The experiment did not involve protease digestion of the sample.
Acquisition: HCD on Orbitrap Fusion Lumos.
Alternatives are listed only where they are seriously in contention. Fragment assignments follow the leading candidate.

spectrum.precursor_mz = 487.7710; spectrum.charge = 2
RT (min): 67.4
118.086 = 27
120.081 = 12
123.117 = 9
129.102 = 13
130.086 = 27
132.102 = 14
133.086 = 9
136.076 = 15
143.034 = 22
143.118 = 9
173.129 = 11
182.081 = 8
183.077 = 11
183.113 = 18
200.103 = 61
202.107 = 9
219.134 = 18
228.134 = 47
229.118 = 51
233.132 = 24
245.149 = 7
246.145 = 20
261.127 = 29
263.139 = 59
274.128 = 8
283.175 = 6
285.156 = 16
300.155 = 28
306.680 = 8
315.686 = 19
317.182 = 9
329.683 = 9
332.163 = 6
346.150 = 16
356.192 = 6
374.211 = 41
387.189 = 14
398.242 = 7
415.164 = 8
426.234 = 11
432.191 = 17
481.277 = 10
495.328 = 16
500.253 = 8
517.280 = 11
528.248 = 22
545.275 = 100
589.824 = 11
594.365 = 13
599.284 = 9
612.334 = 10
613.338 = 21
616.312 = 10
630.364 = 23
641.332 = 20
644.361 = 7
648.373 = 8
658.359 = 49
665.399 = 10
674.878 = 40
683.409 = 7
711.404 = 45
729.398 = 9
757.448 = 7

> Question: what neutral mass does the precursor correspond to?
It comes to 973.527 Da, via (m/z − 1.00728) × 2.

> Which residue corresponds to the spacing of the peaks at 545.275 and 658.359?
Delta = 113.084; match: leucine or isoleucine (L/I) (residue mass 113.084).

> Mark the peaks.
y1+ 118.086; y2-H2O+ 228.134; y2-NH3+ 229.118; a2+ 233.132; y2+ 246.145; b2+ 261.127; internal-ING 285.156; y3-NH3+ 300.155; y3+ 317.182; internal-NGIA 356.192; b3+ 374.211; internal-LING 398.242; b5-CH4SO+ 481.277; a5+ 517.280; b5-NH3+ 528.248; b5+ 545.275; b6-CH4SO+ 594.365; a6+ 630.364; b6-NH3+ 641.332; b6+ 658.359; b7-CH4SO+ 665.399; b7+ 729.398

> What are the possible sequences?
M(+15.99)LINGIAQV [confident, 99%]